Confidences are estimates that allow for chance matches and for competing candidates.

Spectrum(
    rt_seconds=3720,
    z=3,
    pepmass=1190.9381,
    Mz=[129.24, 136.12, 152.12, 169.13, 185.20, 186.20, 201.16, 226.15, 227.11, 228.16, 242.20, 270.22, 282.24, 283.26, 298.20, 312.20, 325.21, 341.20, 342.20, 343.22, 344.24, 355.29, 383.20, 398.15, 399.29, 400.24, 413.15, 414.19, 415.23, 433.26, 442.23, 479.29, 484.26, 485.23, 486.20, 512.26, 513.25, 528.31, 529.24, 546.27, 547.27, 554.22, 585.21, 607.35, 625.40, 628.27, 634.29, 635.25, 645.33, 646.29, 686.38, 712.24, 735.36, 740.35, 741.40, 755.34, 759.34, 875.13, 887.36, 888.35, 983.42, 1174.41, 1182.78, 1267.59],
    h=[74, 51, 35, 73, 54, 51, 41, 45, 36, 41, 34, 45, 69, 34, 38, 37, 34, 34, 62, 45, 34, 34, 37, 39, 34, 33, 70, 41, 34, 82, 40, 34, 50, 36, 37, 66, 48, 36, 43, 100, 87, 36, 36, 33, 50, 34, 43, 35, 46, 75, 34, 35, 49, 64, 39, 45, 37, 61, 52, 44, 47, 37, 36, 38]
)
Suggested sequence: DKPEDAVLDVQGIATVTPAIVQAC[Carbamidomethyl]TQDKQANFK
Confidence: 0.85
Also possible: PEDAVLDVQGIATVTPAIVQAC[Carbamidomethyl]TQDKQANFKDK, probability 0.05
PTMs: carbamidomethylation on C24
Formula: C154H252N42O53S
Precursor mass error: -3.1 ppm
Share of listed intensity explained: 12%
Bonds covered: 8 of 32
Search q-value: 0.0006
Organism: Escherichia coli
Precursor neutral mass: 3569.792 Da
Stretches of unproven order: D1-P3, E4-D5, A6-V7, L8-D9, V10-G12, I13-D27, A30-K33
Annotation for the first candidate:
479.29: y4
607.35: y5
735.36: y6
341.20: b3
585.21: b5
755.34: b7
983.42: b9
1267.59: b12
634.29: b12++

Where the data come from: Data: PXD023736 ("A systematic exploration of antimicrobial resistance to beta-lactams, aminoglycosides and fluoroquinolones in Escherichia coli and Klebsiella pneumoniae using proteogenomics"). The sample originates from Escherichia coli. Proteins were cut into peptides with trypsin. For these measurements the instrument was Orbitrap Fusion Lumos and fragmentation was done by HCD. Fragments were measured at unit resolution, so match them within 0.5 m/z.